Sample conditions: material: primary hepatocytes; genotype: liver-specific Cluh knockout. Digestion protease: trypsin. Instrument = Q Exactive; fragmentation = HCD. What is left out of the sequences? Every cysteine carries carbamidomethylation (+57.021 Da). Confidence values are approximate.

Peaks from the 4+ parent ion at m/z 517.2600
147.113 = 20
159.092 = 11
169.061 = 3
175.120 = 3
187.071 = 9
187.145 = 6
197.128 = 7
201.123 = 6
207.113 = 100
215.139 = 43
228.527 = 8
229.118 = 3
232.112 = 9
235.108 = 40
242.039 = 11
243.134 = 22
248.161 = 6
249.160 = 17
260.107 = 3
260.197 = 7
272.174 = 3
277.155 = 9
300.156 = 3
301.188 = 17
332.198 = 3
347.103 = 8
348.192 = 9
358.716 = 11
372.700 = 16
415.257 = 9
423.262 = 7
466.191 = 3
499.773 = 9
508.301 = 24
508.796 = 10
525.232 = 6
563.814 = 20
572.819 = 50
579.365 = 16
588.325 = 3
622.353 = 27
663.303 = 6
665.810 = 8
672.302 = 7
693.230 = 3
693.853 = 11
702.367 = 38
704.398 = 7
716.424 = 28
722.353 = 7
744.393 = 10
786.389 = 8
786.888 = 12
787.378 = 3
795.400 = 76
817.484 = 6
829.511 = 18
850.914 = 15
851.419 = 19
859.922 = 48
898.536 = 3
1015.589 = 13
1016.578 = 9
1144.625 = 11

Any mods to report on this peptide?
Negative.

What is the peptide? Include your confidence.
{"AYLEGECVEWLHRYLK": "confident"}

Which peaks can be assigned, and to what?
[(147.113, "y1"), (159.092, "imm(W)"), (169.061, "EG-H2O internal"), (187.071, "EG internal"), (201.123, "VE-CO internal"), (207.113, "a2"), (215.139, "LE-CO internal"), (229.118, "VE internal"), (232.112, "CV-CO internal"), (235.108, "b2"), (243.134, "LE internal"), (249.160, "YL-CO internal"), (260.107, "CV internal"), (260.197, "y2"), (277.155, "YL internal"), (300.156, "LEG internal"), (347.103, "GEC internal"), (348.192, "b3"), (358.716, "y5++"), (415.257, "y6++"), (423.262, "y3"), (508.301, "y7++"), (563.814, "y8-H2O++"), (572.819, "y8++"), (579.365, "y4"), (622.353, "y9++"), (663.303, "b6"), (693.853, "y10-NH3++"), (702.367, "y10++"), (716.424, "y5"), (786.389, "y12-H2O++"), (786.888, "y12-NH3++"), (795.400, "y12++"), (829.511, "y6"), (850.914, "y13-H2O++"), (851.419, "y13-NH3++"), (859.922, "y13++"), (1015.589, "y7"), (1144.625, "y8")]

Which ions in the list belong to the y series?
y1, y2, y3, y4, y5, y6, y7, y8, y9, y10, y12 and y13.

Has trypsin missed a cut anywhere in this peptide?
It contains 1, located after R13.

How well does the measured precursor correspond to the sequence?
Error +0.9 ppm vs. calculated m/z 517.2596.